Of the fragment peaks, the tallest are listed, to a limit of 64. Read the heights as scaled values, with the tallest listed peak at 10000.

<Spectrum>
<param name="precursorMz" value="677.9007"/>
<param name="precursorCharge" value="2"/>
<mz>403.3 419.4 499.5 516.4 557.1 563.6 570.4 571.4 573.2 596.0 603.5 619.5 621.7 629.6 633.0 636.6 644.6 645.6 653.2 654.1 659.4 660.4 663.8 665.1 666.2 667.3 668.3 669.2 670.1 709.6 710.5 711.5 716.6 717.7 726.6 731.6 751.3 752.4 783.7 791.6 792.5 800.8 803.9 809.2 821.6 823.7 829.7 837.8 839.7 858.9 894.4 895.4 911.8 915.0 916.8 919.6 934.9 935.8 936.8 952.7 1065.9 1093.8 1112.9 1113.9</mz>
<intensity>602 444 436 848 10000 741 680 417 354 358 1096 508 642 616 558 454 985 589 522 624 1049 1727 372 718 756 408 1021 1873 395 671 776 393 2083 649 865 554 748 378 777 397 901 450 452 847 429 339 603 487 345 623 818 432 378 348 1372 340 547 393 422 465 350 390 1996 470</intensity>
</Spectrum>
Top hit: ELPVSLSLLLDR 99%
Modifications: none; Precursor error: +0.1 ppm; Intensity explained: 44%; Measured neutral mass: 1353.787 Da; Order taken from the database: E1-L2, P3-V4, D11-R12
Assigned peaks: y4 516.4, y5 629.6, y6 716.6, y7 829.7, y8 916.8, y10 1112.9, y10(2+) 557.1, b7 726.6, b8 839.7, b9 952.7, b10 1065.9, b8-18 821.6, precursor-18(2+) 669.2, y6+i 717.7, y10+i 1113.9

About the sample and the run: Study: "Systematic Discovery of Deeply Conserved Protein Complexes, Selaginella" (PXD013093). The sample is from Selaginella moellendorffii. Sample conditions: run type: fraction series; material: green tissue; extract: native protein extract, size exclusion chromatography; fraction: SEC fraction 04. Peptides were produced with trypsin as the protease. Mass spectrometer used: Orbitrap Fusion Lumos. Fragment tolerance: 0.5 m/z.